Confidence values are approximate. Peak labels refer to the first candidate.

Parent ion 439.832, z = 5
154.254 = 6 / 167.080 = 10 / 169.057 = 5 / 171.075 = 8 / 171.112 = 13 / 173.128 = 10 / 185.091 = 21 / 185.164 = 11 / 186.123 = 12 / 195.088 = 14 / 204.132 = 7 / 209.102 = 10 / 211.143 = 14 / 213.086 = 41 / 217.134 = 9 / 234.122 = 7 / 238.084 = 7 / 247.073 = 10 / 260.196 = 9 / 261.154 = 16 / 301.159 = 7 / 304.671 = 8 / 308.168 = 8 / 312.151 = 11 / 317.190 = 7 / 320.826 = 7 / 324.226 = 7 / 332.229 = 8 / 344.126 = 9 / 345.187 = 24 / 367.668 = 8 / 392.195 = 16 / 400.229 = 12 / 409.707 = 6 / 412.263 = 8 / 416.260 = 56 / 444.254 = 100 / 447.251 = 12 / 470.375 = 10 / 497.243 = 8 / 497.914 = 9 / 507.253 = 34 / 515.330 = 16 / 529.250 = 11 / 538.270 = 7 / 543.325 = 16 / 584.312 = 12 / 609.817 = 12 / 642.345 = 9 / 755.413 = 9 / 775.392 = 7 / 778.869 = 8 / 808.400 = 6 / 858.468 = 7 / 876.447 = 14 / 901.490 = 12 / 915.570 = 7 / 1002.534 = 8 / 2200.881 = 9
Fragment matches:
  332.229 y3
  447.251 y4
  584.312 y5
  901.490 y8
  1002.534 y9
  876.447 y16++
  345.187 b3
  444.254 b4
  543.325 b5
  755.413 b7
  317.190 a3
  416.260 a4
  515.330 a5
  344.126 int. PDM
Putative peptide: RSTVVPDMIGHTFAVHN[+0.9840]GKK - good
Modifications: deamidation on N17; Elemental formula: C96H155N29O28S; Bond coverage: 9 of 19; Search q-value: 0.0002; Source protein: Small ribosomal subunit protein uS19 (rpsS, A0A0K2G9L0); Taxon: Nitrospira moscoviensis; Observed mass: 2194.124 Da; Order not shown by the fragments: R1-T3, P6-D7, M8-H11, F13-V15, G18-K20

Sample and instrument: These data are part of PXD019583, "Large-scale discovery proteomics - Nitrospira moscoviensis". Sample organism: Nitrospira moscoviensis. Experimental condition: run type: fraction series; strain: M-1; genome: NZ_CP011801.1; material: cells; medium: NOB mineral salts medium with nitrite; setting: membrane bioreactor, steady state; extract: soluble protein fraction, high pH reversed-phase fractionated; fraction: high pH fraction 6. For digestion, trypsin was used. Acquired on Q Exactive.